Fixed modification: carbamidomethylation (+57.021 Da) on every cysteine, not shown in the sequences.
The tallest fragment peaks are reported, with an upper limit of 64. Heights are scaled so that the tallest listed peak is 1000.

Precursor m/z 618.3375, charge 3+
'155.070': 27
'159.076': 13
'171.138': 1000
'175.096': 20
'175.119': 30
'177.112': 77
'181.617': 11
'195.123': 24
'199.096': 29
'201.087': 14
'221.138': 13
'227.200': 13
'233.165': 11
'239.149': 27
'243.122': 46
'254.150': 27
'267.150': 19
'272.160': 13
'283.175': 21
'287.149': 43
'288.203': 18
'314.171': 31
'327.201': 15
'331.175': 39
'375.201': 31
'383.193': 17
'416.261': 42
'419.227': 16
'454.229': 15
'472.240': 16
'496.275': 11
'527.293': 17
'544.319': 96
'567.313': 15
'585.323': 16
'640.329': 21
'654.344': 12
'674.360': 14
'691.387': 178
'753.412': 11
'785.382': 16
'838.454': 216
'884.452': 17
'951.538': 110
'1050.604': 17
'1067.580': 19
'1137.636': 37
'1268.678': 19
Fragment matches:
y1 +R: 175.119
y2 +L: 288.203
y3 +Q: 416.261
y4 +Q: 544.319
y5 +F: 691.387
y6 +F: 838.454
y7 +L: 951.538
y8 +V: 1050.604
y9 +S: 1137.636
y10 +M: 1268.678
b2 +AS: 159.076
b3 +I: 272.160
b5 +AE: 472.240
b6 +I: 585.323
y4-17: 527.293
y5-17: 674.360
b3-18: 254.150
b5-18: 454.229
b6-18: 567.313
b8-18: 785.382
b9-18: 884.452
IAE internal: 314.171
Leading candidate: ASIAEIMSVLFFQQLR
Confidence: confident, 99%
Chemical formula: C85H137N21O23S
Precursor mass error: -0.5 ppm
Matched intensity: 38%
Cleavages seen: 13 of 15
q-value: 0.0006
Cleavage: one end was not made by the enzyme

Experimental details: Taxonomy: Drosophila melanogaster. Recorded for this sample: material: ovary; extract: streptavidin-enriched biotinylated peptides. The protease here was trypsin. Fragmentation by HCD; spectra measured on Orbitrap Eclipse.